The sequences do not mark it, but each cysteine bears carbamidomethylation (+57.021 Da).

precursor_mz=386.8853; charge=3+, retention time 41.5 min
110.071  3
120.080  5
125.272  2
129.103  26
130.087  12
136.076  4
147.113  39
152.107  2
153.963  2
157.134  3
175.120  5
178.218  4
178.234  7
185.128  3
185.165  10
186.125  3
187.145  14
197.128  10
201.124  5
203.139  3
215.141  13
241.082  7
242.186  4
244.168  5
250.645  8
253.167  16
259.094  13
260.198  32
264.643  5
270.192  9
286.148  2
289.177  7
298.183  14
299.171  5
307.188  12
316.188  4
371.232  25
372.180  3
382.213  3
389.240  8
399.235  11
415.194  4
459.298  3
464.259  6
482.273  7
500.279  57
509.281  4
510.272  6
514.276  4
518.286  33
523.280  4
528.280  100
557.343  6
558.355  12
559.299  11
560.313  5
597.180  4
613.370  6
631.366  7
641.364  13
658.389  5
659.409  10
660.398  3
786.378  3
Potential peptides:
1. LREEIEELK [0.99]
Chemical formula: C50H87N13O18; Error: +4.2 ppm; Bonds covered: 8 of 8; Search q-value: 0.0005; Source protein: General vesicular transport factor p115 (Uso1, Q9Z1Z0); Protein positions: 735-743; Taxon: Mus musculus; Observed mass: 1157.634 Da; Stretches of unproven order: none
What each peak is:
129.103: y1-H2O
130.087: y1-NH3
147.113: y1
241.082: int EE-H2O
242.186: y2-H2O
253.167: b2-NH3
259.094: int EE
260.198: y2
264.643: b4^2+
270.192: b2
316.188: y5^2+
371.232: y3-H2O
372.180: int EEI
382.213: b3-NH3
389.240: y3
399.235: b3
415.194: int REE
500.279: y4-H2O
510.272: b4-H2O
514.276: y8-H2O^2+
518.286: y4
523.280: y8^2+
528.280: b4
613.370: a5
631.366: y5
641.364: b5

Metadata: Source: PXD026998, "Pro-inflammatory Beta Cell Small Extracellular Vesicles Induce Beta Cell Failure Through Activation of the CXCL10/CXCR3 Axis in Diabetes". Derived from Mus musculus. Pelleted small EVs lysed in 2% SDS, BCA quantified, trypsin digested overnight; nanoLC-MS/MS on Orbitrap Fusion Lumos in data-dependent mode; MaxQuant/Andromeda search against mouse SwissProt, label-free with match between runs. Sample conditions: strain: MIN6; material: small extracellular vesicles from beta cells; treatment: pro-inflammatory cytokines. Digestion protease: trypsin. Instrument = Orbitrap Fusion Lumos; fragmentation = HCD.